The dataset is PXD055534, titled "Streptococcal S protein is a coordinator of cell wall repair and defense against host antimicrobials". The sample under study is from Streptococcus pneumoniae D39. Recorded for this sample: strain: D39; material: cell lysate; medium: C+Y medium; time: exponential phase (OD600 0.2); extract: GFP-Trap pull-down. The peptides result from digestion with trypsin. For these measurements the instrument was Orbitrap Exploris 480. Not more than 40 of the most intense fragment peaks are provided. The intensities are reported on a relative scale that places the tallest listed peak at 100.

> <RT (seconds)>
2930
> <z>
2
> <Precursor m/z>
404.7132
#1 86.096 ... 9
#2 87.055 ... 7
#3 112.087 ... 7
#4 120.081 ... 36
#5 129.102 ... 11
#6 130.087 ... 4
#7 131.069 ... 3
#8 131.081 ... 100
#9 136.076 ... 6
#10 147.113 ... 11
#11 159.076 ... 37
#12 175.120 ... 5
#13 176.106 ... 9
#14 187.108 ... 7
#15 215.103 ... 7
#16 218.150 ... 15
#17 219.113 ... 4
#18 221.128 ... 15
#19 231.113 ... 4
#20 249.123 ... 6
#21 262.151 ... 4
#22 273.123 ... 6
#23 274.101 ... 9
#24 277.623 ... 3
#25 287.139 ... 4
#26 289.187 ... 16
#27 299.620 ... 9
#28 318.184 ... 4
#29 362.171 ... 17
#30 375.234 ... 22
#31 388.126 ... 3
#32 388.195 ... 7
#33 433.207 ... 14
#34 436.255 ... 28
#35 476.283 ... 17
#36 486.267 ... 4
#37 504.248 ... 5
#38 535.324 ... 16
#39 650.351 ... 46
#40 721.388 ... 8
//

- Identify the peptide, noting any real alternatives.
  * SADVFAAK: 0.99

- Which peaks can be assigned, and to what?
  131.08  a2+
650.35  y6+
159.08  b2+
120.08  imm F
436.26  y4+
362.17  int DVF
289.19  y3+
535.32  y5+
218.15  y2+
433.21  int ADVF
147.11  y1+
129.10  y1-H2O+
274.10  b3+
721.39  y7+
187.11  int DV-CO
215.10  int DV
130.09  y1-NH3+
219.11  int FA
318.18  int VFA